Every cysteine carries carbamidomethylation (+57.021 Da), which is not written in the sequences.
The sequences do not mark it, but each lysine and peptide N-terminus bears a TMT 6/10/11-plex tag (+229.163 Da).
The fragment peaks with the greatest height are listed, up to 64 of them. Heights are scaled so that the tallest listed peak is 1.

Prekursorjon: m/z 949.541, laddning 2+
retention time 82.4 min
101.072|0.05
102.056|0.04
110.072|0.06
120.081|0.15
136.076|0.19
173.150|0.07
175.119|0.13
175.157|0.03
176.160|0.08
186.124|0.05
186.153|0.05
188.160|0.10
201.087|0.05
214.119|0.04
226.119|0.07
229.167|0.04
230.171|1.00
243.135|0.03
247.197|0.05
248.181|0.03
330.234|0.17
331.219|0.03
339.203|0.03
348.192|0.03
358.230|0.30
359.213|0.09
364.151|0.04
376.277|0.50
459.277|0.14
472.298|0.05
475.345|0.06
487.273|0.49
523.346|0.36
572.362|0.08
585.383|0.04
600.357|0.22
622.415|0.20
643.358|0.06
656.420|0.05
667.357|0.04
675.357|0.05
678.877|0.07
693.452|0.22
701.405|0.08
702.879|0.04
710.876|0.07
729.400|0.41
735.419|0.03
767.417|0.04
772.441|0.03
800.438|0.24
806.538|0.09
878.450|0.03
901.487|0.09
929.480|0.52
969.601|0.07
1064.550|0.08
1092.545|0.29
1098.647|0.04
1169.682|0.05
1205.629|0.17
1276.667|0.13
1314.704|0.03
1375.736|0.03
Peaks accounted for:
376.277: y1 +K
523.346: y2 +F
622.415: y3 +V
693.452: y4 +A
806.538: y5 +L
969.601: y6 +Y
1098.647: y7 +E
1169.682: y8 +A
358.230: b1 +Q
487.273: b2 +E
600.357: b3 +L
729.400: b4 +E
800.438: b5 +A
929.480: b6 +E
1092.545: b7 +Y
1205.629: b8 +L
1276.667: b9 +A
1375.736: b10 +V
330.234: a1
459.277: a2
572.362: a3
701.405: a4
772.441: a5
901.487: a6
1064.550: a7
201.087: int(EA)
243.135: int(EL)
348.192: int(YLA)
364.151: int(AEY)
101.072: imm(Q)
102.056: imm(E)
120.081: imm(F)
136.076: imm(Y)
230.171: intact tag
First choice: QELEAEYLAVFK
Conf.: 99%
Could also be: none
PTMs: only the fixed ones
Molecular formula: C83[13C]8H142N16[15N]2O25
Monoisotopic mass: 1897.0603 Da
Cleavages seen: 11 of 11
Source protein: Sorting nexin-5 (Snx5, Q9D8U8)
Species: Mus musculus
Order taken from the database: none

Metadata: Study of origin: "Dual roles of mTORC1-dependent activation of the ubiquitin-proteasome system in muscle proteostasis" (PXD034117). The sample analysed here came from Mus musculus. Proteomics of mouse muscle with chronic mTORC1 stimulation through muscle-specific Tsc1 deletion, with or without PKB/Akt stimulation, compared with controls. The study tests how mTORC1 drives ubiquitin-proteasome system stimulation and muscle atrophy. Experimental condition: material: skeletal muscle. Proteins were digested with trypsin. The measurements were made on Q Exactive HF.